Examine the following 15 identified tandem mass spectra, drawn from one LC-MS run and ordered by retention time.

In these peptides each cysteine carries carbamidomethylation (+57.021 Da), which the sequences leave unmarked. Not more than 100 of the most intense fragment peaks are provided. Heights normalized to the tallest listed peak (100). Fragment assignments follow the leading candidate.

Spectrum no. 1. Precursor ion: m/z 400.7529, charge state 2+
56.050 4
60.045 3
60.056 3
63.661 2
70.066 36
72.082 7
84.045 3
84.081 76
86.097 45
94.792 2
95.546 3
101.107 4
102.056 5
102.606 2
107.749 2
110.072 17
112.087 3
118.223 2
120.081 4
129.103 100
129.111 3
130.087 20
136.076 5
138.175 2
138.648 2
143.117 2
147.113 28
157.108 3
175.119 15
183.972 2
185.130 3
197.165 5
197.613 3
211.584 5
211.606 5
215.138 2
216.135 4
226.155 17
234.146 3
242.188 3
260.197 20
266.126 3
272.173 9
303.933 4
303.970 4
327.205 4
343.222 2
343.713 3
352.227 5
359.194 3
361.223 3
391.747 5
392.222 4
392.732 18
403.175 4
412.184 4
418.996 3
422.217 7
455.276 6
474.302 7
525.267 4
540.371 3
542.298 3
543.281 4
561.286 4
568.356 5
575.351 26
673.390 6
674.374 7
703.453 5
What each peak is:
ion	m/z
y1 +R	175.119
y3 +SV	361.223
y4 +I	474.302
y5 +T	575.351
y6 +K	703.453
y6++	352.227
b2 +PK	226.155
b3 +T	327.205
y1-H2O	157.108
y6-H2O++	343.222
y6-NH3++	343.713
prec-H2O++	391.747
S immonium	60.045
P immonium	70.066
V immonium	72.082
K-NH3 immonium	84.081
L/I immonium	86.097
K immonium	101.107
R-NH3 immonium	112.087
Match: PKTISVR
Est. probability: 0.98
Precursor mass error: -0.4 ppm | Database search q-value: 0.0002 | Organism: Mus musculus | Precursor neutral mass: 799.491 Da

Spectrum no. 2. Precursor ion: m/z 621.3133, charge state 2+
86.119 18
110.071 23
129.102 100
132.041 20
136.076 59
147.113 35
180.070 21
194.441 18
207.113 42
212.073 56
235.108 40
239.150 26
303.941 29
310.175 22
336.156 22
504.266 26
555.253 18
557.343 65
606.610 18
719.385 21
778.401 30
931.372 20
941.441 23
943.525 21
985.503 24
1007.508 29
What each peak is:
ion	m/z
y1 +K	147.113
y6	778.401
y8 +TQ	1007.508
y8++	504.266
b2 +YA	235.108
b3 +T	336.156
y1-H2O	129.102
y8-CH4SO	943.525
a2	207.113
Y immonium	136.076
Match: YATQLM[Oxidation]NEKK
Est. probability: 0.90
Precursor mass error: -0.1 ppm | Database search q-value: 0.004 | Organism: Mus musculus | Precursor neutral mass: 1240.612 Da

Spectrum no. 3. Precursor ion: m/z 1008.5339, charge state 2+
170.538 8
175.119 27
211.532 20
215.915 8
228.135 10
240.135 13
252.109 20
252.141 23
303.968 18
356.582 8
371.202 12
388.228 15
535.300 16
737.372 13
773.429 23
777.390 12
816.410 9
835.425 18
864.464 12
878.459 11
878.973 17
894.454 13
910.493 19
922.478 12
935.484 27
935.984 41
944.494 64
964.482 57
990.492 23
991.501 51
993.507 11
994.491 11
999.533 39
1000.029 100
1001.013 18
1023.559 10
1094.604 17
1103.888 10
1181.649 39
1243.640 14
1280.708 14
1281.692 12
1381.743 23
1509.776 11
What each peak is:
ion	m/z
y6	773.429
y7 +H	910.493
y8 +L	1023.559
y9 +A	1094.604
y10 +S	1181.649
y11 +V	1280.708
y12 +T	1381.743
y17++	944.494
b8	835.425
b9 +S	922.478
b10 +A	993.507
b12 +LH	1243.640
b16++	878.459
b17++ +N	935.484
y17-NH3++	935.984
prec-H2O++	999.533
prec-NH3++	1000.029
internal NL	228.135
Match: KGSSFQTVSALHRENLNK
Est. probability: 0.99
Precursor mass error: -0.8 ppm | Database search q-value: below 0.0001 | Precursor neutral mass: 2015.053 Da

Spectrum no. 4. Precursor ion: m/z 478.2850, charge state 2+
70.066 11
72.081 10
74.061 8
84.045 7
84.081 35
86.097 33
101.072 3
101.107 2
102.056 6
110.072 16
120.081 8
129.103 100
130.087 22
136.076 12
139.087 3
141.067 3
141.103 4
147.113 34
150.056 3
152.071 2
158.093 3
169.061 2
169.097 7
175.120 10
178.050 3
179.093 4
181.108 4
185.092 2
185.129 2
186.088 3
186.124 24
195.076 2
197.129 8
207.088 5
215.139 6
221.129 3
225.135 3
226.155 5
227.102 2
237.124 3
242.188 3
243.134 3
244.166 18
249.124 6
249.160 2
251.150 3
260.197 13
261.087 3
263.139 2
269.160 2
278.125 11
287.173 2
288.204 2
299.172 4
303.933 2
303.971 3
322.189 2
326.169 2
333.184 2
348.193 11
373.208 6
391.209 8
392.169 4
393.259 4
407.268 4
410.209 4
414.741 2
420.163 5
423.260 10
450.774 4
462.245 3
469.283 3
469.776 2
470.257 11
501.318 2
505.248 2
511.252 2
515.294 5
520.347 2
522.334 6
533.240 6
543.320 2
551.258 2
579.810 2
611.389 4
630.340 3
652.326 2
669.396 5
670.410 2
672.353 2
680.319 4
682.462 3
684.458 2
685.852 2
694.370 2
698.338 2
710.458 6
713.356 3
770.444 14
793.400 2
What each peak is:
ion	m/z
y1 +K	147.113
y2 +L	260.197
y3 +Y	423.260
y4 +V	522.334
y5 +F	669.396
y6 +T	770.444
b2 +GK	186.124
b3 +T	287.173
y1-H2O	129.103
y1-NH3	130.087
y2-H2O	242.188
b2-NH3	169.097
b3-H2O	269.160
b5-H2O	515.294
prec-H2O++	469.283
prec-NH3++	469.776
internal TFV	348.193
internal FVY	410.209
internal TFVY	511.252
V immonium	72.081
T immonium	74.061
K-NH3 immonium	84.081
L/I immonium	86.097
K immonium	101.107
F immonium	120.081
Y immonium	136.076
Match: GKTFVYLK
Est. probability: 0.99
Precursor mass error: +1.7 ppm | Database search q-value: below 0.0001 | Organism: Mus musculus | Precursor neutral mass: 954.555 Da

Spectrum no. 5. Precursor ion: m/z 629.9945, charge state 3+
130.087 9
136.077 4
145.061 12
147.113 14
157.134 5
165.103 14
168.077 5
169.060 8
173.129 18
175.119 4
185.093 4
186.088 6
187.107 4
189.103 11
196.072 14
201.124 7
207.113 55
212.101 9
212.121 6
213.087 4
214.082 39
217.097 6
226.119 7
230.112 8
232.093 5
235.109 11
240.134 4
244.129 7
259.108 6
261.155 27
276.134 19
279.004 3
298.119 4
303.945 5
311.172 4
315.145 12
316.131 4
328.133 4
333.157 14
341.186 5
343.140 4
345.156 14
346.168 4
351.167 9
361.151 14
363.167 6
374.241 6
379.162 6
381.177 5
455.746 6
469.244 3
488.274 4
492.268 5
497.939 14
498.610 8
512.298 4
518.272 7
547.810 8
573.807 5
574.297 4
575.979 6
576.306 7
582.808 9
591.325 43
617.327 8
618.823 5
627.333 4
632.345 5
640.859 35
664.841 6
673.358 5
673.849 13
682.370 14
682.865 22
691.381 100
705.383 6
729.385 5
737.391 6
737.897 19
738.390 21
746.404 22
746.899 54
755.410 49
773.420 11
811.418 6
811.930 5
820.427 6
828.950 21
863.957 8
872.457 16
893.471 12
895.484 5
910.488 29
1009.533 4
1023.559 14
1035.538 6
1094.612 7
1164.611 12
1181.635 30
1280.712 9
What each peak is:
ion	m/z
y1 +K	147.113
y2 +N	261.155
y3 +L	374.241
y5 +EN	617.327
y6 +R	773.420
y7 +H	910.488
y7++	455.746
y8 +L	1023.559
y8++	512.298
y9 +A	1094.612
y9++	547.810
y10 +S	1181.635
y10++	591.325
y11 +V	1280.712
y11++	640.859
y12++ +T	691.381
y13++ +Q	755.410
y14++ +F	828.950
y15++ +S	872.457
b2 +GS	145.061
b3 +S	232.093
b4 +F	379.162
y1-NH3	130.087
y2-NH3	244.129
y7-NH3	893.471
y10-NH3	1164.611
y10-NH3++	582.808
y11-NH3++	632.345
y12-H2O++	682.370
y12-NH3++	682.865
y13-H2O++	746.404
y13-NH3++	746.899
y14-NH3++	820.427
y15-NH3++	863.957
b3-H2O	214.082
b4-H2O	361.151
b12-H2O++	627.333
a4	351.167
internal TV-CO	173.129
internal VS	187.107
internal TV	201.124
internal SF-CO	207.113
internal QT-H2O	212.101
internal SF-H2O	217.097
internal QT	230.112
internal SF	235.109
internal FQ	276.134
internal SFQ-H2O	345.156
internal SFQ	363.167
Match: GSSFQTVSALHRENLNK
Est. probability: 0.99
Precursor mass error: +1.0 ppm | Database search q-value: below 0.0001 | Precursor neutral mass: 1886.962 Da

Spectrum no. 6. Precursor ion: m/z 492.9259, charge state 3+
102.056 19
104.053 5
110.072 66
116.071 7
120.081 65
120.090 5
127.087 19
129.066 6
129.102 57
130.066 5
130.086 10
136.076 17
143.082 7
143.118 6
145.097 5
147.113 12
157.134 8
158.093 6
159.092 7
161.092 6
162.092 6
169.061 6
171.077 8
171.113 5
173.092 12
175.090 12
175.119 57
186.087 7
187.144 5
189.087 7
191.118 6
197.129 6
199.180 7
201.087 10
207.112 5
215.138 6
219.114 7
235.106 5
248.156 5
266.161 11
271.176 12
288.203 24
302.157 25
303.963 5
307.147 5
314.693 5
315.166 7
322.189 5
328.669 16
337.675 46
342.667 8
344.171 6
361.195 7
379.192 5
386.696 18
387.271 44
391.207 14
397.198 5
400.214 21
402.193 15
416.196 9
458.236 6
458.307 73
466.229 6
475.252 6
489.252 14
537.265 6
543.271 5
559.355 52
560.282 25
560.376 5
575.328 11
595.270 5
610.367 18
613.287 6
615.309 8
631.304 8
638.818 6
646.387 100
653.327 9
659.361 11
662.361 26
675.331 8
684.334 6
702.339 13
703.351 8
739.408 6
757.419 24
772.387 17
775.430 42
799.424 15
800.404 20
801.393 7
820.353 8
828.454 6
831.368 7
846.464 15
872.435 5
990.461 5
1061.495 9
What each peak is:
ion	m/z
y1 +R	175.119
y2 +L	288.203
y3 +V	387.271
y4 +A	458.307
y5 +T	559.355
y6 +S	646.387
y7 +E	775.430
y8 +A	846.464
b2 +HK	266.161
b3 +M	397.198
b5 +SF	631.304
b6 +A	702.339
b7++ +E	416.196
y1-NH3	158.093
y2-NH3	271.176
y6-H2O++	314.693
y7-H2O	757.419
y8-H2O	828.454
b3-H2O	379.192
b5-H2O	613.287
b5-H2O++	307.147
b6-H2O	684.334
b6-H2O++	342.667
internal AV-CO	143.118
internal TA-CO	145.097
internal ST-CO	161.092
internal ST-H2O	171.077
internal AV	171.113
internal TA	173.092
internal ST	189.087
internal FA-CO	191.118
internal AE	201.087
internal SF-CO	207.112
internal FA	219.114
internal SF	235.106
E immonium	102.056
M immonium	104.053
H immonium	110.072
F immonium	120.081
Match: HKMSFAESTAVLR
Est. probability: 0.99
Precursor mass error: +0.3 ppm | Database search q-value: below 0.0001 | Organism: Mus musculus | Precursor neutral mass: 1475.756 Da

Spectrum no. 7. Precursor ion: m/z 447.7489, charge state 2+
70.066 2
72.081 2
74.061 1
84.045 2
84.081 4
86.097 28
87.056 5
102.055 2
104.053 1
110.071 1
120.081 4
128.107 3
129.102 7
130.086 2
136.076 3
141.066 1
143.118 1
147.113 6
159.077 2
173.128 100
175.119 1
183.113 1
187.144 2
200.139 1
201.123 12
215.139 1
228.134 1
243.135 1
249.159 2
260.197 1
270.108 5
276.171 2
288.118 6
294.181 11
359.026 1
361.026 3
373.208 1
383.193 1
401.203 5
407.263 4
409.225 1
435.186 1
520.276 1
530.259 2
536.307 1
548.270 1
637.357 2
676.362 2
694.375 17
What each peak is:
ion	m/z
y1 +K	147.113
y2 +F	294.181
y3 +L	407.263
y4 +E	536.307
y5 +T	637.357
y6 +G	694.375
b2 +SL	201.123
y1-H2O	129.102
y1-NH3	130.086
y2-H2O	276.171
y6-H2O	676.362
b2-H2O	183.113
a2	173.128
internal GT-H2O	141.066
internal GT	159.077
internal EL-CO	215.139
internal EL	243.135
internal GTE-H2O	270.108
internal GTE	288.118
internal LGTE	401.203
T immonium	74.061
E-H2O immonium	84.045
K-NH3 immonium	84.081
L/I immonium	86.097
E immonium	102.055
F immonium	120.081
Match: SLGTELFK
Est. probability: 0.99
Precursor mass error: -2.9 ppm | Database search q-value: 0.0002 | Organism: Mus musculus | Precursor neutral mass: 893.483 Da

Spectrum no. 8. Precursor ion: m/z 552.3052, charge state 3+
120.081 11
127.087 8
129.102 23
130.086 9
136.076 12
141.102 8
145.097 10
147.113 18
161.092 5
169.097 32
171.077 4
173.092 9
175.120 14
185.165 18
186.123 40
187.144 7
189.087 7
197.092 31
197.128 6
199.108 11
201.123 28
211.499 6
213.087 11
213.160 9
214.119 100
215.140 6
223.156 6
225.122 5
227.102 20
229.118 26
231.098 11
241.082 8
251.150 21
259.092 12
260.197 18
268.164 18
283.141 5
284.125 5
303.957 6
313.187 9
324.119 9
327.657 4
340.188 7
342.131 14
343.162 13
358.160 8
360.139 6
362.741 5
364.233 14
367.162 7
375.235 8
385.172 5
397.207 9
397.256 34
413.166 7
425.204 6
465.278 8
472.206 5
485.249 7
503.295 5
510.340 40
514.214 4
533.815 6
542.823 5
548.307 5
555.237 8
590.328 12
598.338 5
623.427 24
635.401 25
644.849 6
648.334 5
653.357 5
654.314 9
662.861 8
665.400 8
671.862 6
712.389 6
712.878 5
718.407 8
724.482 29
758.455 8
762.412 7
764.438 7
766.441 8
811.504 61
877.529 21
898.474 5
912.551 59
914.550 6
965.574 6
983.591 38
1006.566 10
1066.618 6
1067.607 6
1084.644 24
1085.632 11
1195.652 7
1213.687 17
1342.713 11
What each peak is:
ion	m/z
y1 +K	147.113
y2 +I	260.197
y3 +H	397.256
y4 +L	510.340
y5 +I	623.427
y6 +T	724.482
y6++	362.741
y7 +S	811.504
y8 +T	912.551
y9 +A	983.591
y10 +T	1084.644
y10++	542.823
y11 +E	1213.687
y12 +E	1342.713
y12++	671.862
b2 +VN	214.119
b3 +V	313.187
y1-H2O	129.102
y1-NH3	130.086
y9-H2O	965.574
y10-H2O	1066.618
y10-NH3	1067.607
y10-H2O++	533.815
y11-H2O++	598.338
y12-H2O++	662.861
y13-H2O++	712.389
y13-NH3++	712.878
b2-NH3	197.092
b4-NH3	425.204
b6-H2O	654.314
a2	186.123
internal TA-CO	145.097
internal TS-CO	161.092
internal TS-H2O	171.077
internal TA	173.092
internal TI-CO	187.144
internal TS	189.087
internal TI-H2O	197.128
internal VE-CO	201.123
internal ET-H2O	213.087
internal TI	215.140
internal LH-CO	223.156
internal VE	229.118
internal ET	231.098
internal EE-H2O	241.082
internal LH	251.150
internal EE	259.092
internal EET-H2O	342.131
internal NVE	343.162
internal VEE	358.160
internal EET	360.139
internal ILH	364.233
internal NVEE	472.206
Match: VNVEETATSTILHIK
Est. probability: 0.99
Precursor mass error: +0.0 ppm | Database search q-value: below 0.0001 | Organism: Mus musculus | Precursor neutral mass: 1653.894 Da

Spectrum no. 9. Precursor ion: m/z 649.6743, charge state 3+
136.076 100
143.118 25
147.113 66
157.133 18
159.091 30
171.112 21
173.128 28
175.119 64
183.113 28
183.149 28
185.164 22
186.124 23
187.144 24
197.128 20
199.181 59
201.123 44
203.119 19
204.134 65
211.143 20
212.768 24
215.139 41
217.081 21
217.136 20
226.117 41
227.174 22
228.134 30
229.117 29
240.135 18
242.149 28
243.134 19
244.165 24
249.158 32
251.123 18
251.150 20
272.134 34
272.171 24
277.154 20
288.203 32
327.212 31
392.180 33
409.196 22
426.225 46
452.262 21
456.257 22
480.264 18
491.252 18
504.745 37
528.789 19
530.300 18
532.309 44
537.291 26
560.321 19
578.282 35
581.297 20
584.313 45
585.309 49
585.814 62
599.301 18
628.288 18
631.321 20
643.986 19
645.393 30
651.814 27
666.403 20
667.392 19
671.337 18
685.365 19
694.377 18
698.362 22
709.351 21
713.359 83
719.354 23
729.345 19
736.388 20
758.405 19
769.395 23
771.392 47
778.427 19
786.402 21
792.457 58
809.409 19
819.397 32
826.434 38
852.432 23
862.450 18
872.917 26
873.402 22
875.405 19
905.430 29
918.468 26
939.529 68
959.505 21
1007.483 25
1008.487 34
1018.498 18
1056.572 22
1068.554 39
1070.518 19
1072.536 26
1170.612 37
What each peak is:
ion	m/z
y1 +K	147.113
y2 +G	204.134
y5 +TNL	532.309
y6 +L	645.393
y7 +F	792.457
y8 +F	939.529
b2 +RD	272.134
b3 +H	409.196
b4 +K	537.291
b8	1008.487
b8++	504.745
b9++ +F	578.282
b10++ +F	651.814
y2-H2O	186.124
Match: RDHKDNLEFFLTNLGK
Est. probability: 0.99
Precursor mass error: +0.0 ppm | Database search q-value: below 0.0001 | Organism: Mus musculus | Precursor neutral mass: 1946.001 Da

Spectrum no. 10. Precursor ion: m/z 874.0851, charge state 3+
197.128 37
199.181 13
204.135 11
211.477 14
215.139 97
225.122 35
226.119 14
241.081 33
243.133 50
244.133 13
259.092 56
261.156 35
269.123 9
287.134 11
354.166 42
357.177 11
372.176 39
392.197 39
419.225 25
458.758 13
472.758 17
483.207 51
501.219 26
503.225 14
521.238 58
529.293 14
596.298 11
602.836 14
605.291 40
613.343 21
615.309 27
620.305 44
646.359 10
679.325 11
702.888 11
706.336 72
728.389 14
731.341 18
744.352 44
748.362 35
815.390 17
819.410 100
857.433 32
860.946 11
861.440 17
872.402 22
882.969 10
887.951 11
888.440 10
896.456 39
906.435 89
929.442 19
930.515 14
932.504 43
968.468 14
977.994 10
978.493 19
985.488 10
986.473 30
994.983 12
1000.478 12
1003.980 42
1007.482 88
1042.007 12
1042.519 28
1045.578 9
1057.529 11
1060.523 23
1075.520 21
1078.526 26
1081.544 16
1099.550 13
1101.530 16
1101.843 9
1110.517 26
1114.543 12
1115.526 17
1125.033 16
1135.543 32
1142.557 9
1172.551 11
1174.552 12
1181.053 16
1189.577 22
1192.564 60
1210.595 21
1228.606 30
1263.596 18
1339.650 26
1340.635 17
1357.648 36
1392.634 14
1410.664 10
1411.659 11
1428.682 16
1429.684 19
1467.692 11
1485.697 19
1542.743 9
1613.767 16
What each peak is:
ion	m/z
y2 +NK	261.156
y3 +M	392.197
y4 +E	521.238
y5 +V	620.305
y6 +Q	748.362
y7 +A	819.410
y8 +S	906.435
y9 +T	1007.482
y10 +A	1078.526
y11 +G	1135.543
y12 +G	1192.564
y13 +A	1263.596
y14 +E	1392.634
y19++	1003.980
y20++ +I	1060.523
y21++ +E	1125.033
y22++ +E	1189.577
b2 +EL	243.133
b3 +E	372.176
b4 +E	501.219
b8	986.473
b9 +L	1099.550
b10 +E	1228.606
b11 +E	1357.648
b11++	679.325
b12 +A	1428.682
b13 +G	1485.697
b14 +G	1542.743
b15 +A	1613.767
y2-NH3	244.133
y4-H2O	503.225
y6-NH3	731.341
y12-H2O	1174.552
y19-H2O++	994.983
y22-NH3++	1181.053
b2-H2O	225.122
b3-H2O	354.166
b4-H2O	483.207
b5-H2O	596.298
b8-H2O	968.468
b9-H2O	1081.544
b10-H2O	1210.595
b11-H2O	1339.650
b11-NH3	1340.635
b12-H2O	1410.664
b12-NH3	1411.659
b12-NH3++	706.336
b13-H2O	1467.692
b20-NH3++	1042.007
a2	215.139
internal EE-H2O	241.081
internal EE	259.092
internal SAQ-H2O	269.123
internal SAQ	287.134
internal QVE	357.177
b12 13C	1429.684
Match: ELEEISERLEEAGGATSAQVEMNK
Est. probability: 0.99
Precursor mass error: +0.0 ppm | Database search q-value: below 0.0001 | Organism: Mus musculus | Precursor neutral mass: 2619.233 Da

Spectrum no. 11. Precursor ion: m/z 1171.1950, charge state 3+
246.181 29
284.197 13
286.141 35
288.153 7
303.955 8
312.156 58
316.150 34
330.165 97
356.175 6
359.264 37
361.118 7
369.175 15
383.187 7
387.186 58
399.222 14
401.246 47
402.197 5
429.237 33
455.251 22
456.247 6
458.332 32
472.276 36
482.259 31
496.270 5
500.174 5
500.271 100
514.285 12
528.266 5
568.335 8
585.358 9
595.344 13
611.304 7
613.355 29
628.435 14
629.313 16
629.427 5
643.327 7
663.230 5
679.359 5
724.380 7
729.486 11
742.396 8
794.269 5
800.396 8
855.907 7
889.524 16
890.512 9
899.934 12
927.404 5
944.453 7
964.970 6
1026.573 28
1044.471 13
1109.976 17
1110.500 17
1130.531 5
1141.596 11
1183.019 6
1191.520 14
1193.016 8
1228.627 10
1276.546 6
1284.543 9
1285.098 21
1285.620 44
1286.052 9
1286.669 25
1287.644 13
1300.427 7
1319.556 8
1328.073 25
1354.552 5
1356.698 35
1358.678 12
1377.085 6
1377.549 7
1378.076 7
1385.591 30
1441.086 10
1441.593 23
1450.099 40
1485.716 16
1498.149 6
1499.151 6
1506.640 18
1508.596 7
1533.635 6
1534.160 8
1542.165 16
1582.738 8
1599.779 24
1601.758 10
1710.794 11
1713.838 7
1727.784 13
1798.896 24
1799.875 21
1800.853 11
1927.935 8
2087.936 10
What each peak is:
ion	m/z
y2 +VK	246.181
y3 +I	359.264
y4 +V	458.332
y6 +GI	628.435
y7 +T	729.486
y8 +C	889.524
y9 +H	1026.573
y10 +D	1141.596
y11 +S	1228.627
y12++ +G	643.327
y13 +A	1356.698
y14 +E	1485.716
y15 +N	1599.779
y15++	800.396
y17 +AQ	1798.896
y17++	899.934
y18 +E	1927.935
y19 +C	2087.936
y19++	1044.471
y20++ +M	1109.976
y21++ +Y	1191.520
y23++ +GE	1284.543
y24++ +S	1328.073
y25++ +D	1385.591
y26++ +E	1450.099
y27++ +I	1506.640
y28++ +A	1542.165
b3 +LTD	330.165
b4 +V	429.237
b5 +A	500.271
b6 +I	613.355
b7 +E	742.396
b9 +DS	944.453
b11 +GE	1130.531
y15-NH3	1582.738
y16-NH3	1710.794
y16-NH3++	855.907
y21-NH3++	1183.019
y24-NH3++	1319.556
y25-NH3++	1377.085
y26-H2O++	1441.086
y26-NH3++	1441.593
y27-NH3++	1498.149
y28-NH3++	1533.635
b3-H2O	312.156
b5-H2O	482.259
b6-H2O	595.344
b7-H2O	724.380
a5	472.276
a6	585.358
internal VAI	284.197
internal DVA	286.141
internal TDV	316.150
internal CEA	361.118
internal TDVA	387.186
internal DVAI	399.222
Match: LTDVAIEDSGEYMCEAQNEAGSDHCTGIVIVK
Est. probability: 0.99
Precursor mass error: +1.2 ppm | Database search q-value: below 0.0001 | Organism: Mus musculus | Precursor neutral mass: 3510.563 Da

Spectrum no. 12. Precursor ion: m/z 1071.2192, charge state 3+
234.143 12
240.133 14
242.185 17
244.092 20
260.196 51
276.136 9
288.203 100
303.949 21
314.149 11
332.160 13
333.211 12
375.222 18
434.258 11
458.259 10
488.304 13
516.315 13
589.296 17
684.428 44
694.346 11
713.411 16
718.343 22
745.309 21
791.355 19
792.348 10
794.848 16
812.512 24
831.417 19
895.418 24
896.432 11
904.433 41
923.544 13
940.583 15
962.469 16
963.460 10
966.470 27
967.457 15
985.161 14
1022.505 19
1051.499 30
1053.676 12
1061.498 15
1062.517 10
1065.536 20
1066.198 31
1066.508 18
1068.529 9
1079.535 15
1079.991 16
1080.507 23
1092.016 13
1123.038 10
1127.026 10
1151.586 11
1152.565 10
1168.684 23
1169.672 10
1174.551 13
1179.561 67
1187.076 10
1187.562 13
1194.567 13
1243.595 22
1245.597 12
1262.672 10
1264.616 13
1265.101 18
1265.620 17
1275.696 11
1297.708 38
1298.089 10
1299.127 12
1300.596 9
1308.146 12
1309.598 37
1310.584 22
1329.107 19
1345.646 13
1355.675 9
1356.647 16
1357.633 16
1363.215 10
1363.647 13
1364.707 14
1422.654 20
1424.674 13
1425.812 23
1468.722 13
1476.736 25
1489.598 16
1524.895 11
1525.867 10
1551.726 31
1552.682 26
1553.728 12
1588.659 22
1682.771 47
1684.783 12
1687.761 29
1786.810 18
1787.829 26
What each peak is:
ion	m/z
y2 +LK	260.196
y3 +D	375.222
y4 +L	488.304
y6 +PV	684.428
y7 +K	812.512
y8 +Q	940.583
y9 +L	1053.676
y10 +D	1168.684
y12 +KE	1425.812
y12++	713.411
y13 +V	1524.895
y23++	1363.215
b2 +NE	244.092
b13	1489.598
b13++	745.309
b14 +V	1588.659
b14++	794.848
b15 +V	1687.761
b16 +V	1786.810
b18++ +KE	1022.505
b19++ +D	1079.991
b22++ +LQK	1264.616
b26++	1476.736
y2-H2O	242.185
y8-NH3	923.544
prec-NH3+++	1065.536
Match: NEGGESDWVRTEEVVVKEDLQKPVLDLK
Est. probability: 0.99
Precursor mass error: -1.6 ppm | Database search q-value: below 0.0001 | Organism: Mus musculus | Precursor neutral mass: 3210.636 Da
Looks chimeric with: SELKMEIDDLASNMETVSK (2+), giving y2 234.143, y3 333.211, y4 434.258, b4 458.259, b5 589.296, b6 718.343, y8 895.418, y10 1079.535, y11 1194.567, b11 1245.597

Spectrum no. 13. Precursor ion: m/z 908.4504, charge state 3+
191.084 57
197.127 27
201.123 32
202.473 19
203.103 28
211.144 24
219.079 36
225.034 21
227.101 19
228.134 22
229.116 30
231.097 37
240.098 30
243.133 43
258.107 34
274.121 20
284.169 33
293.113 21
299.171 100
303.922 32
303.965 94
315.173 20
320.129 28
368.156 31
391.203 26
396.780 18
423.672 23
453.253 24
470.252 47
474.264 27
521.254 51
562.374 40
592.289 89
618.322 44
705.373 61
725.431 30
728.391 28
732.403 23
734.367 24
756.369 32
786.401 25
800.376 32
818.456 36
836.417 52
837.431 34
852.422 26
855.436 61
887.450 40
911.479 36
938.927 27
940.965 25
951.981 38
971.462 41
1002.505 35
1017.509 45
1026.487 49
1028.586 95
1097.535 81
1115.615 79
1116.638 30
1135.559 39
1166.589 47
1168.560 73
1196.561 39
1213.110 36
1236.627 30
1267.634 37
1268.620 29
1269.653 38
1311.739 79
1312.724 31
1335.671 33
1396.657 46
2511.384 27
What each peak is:
ion	m/z
y2 +HK	284.169
y3 +W	470.252
y8	911.479
y9 +D	1026.487
y10 +A	1097.535
y11 +A	1168.560
y12 +V	1267.634
y22++	1213.110
b3 +QAV	299.171
y7-NH3	837.431
b11-H2O	1196.561
Match: QAVVGEDICLELEVAADGGEVVWHK
Est. probability: 0.90
Precursor mass error: +0.8 ppm | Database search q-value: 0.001 | Organism: Mus musculus | Precursor neutral mass: 2722.329 Da

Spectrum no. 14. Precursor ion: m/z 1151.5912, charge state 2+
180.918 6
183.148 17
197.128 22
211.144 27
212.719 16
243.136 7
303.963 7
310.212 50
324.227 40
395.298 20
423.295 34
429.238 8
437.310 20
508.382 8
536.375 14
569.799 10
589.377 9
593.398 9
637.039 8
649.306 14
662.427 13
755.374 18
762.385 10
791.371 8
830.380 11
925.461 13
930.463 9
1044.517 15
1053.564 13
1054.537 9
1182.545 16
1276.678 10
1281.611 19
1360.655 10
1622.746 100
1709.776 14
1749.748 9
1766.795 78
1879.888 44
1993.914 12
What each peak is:
ion	m/z
y5	649.306
y6 +L	762.385
y7 +Y	925.461
y9 +QE	1182.545
y10 +V	1281.611
y13 +PED	1622.746
y14 +S	1709.776
y15 +G	1766.795
y16 +L	1879.888
b2 +VP	197.128
b3 +L	310.212
b4 +I	423.295
b5 +L	536.375
b6 +G	593.398
y15-NH3	1749.748
y18-H2O++	1044.517
b7-H2O	662.427
a4	395.298
a5	508.382
internal PL-CO	183.148
internal PL	211.144
internal PLI	324.227
internal PLIL	437.310
Match: VPLILGSPEDVQEYLSCVQR
Est. probability: 0.99
Precursor mass error: +0.2 ppm | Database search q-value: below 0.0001 | Organism: Mus musculus | Precursor neutral mass: 2301.168 Da

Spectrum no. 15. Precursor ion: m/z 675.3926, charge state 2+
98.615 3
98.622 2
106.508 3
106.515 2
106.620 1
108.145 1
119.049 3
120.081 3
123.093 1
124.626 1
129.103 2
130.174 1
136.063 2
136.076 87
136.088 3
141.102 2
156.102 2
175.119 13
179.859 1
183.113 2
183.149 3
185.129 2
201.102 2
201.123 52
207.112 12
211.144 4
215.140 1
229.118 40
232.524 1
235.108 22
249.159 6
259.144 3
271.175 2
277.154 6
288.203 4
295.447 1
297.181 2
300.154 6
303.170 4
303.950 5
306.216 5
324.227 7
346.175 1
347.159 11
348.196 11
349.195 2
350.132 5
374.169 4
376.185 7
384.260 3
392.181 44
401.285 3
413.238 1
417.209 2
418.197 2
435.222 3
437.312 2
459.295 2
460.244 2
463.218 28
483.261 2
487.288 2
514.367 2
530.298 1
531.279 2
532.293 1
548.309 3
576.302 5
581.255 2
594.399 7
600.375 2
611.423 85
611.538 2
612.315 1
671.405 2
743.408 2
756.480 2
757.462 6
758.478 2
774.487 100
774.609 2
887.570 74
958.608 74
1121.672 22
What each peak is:
ion	m/z
y1 +R	175.119
y2 +I	288.203
y3 +L	401.285
y4 +L	514.367
y5 +P	611.423
y5++	306.216
y6 +Y	774.487
y7 +L	887.570
y8 +A	958.608
y9 +Y	1121.672
b2 +DL	229.118
b3 +Y	392.181
b4 +A	463.218
b5 +L	576.302
y2-NH3	271.175
y3-NH3	384.260
y5-NH3	594.399
y6-NH3	757.462
b3-H2O	374.169
a2	201.123
a4	435.222
a5	548.309
internal PL-CO	183.149
internal AL	185.129
internal YA-CO	207.112
internal PL	211.144
internal YA	235.108
internal LY-CO	249.159
internal LY	277.154
internal PLL	324.227
internal PLLI	437.312
internal LYPL	487.288
Y immonium	136.076
Match: DLYALYPLLIR
Est. probability: 0.99
Precursor mass error: -3.6 ppm | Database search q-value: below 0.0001 | Organism: Mus musculus | Precursor neutral mass: 1348.771 Da

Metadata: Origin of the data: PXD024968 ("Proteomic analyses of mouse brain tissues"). Taxon: Mus musculus. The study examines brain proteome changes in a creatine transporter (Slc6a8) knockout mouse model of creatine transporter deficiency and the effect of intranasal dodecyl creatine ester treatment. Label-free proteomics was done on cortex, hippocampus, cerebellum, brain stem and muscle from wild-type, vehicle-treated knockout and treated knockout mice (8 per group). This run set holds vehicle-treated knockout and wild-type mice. The proteins underwent trypsin digestion. The instrument was Q Exactive HF, and the fragmentation method was HCD.